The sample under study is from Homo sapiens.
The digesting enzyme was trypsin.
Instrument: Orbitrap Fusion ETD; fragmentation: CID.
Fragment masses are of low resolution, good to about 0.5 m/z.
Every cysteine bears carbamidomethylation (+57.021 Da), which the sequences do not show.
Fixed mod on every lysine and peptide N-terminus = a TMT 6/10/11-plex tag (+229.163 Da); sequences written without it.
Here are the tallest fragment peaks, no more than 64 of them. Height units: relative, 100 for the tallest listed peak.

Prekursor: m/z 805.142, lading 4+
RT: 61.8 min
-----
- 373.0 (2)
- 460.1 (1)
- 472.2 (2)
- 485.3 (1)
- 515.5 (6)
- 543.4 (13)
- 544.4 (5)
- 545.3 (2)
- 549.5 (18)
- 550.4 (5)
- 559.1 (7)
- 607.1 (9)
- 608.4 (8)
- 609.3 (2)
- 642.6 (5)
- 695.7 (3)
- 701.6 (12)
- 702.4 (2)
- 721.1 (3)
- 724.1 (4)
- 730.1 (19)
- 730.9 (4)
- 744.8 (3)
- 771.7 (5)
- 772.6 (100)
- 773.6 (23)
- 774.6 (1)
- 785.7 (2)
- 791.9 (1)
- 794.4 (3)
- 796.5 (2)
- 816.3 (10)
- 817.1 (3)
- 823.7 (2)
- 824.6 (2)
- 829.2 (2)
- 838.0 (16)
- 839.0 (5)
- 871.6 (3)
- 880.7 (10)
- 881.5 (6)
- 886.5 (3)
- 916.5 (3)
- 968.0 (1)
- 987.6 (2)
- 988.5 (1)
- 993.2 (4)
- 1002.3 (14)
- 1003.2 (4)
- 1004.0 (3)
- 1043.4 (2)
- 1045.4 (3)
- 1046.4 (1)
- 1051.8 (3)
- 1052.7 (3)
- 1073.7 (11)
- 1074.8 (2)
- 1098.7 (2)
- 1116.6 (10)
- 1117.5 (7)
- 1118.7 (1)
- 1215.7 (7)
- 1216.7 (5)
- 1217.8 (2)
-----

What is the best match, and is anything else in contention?
1. EALPMDTEVY[Phospho]ESPYADPEEIRPK	strong

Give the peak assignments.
[(543.4, "b3"), (544.4, "b3 13C"), (549.5, "y7^2"), (607.1, "y8^2"), (608.4, "b9^2"), (642.6, "y9^2"), (701.6, "y15^3"), (730.1, "b10^2"), (771.7, "b5"), (772.6, "y11^2"), (794.4, "b11^2"), (816.3, "y12^2"), (838.0, "b12^2"), (871.6, "y5"), (880.7, "y13^2"), (987.6, "b7"), (988.5, "b7 13C"), (1002.3, "y14^2"), (1116.6, "b8"), (1117.5, "b8 13C"), (1215.7, "b9"), (1216.7, "b9 13C")]

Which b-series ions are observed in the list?
b3, b5, b7, b8, b9, b10, b11 and b12.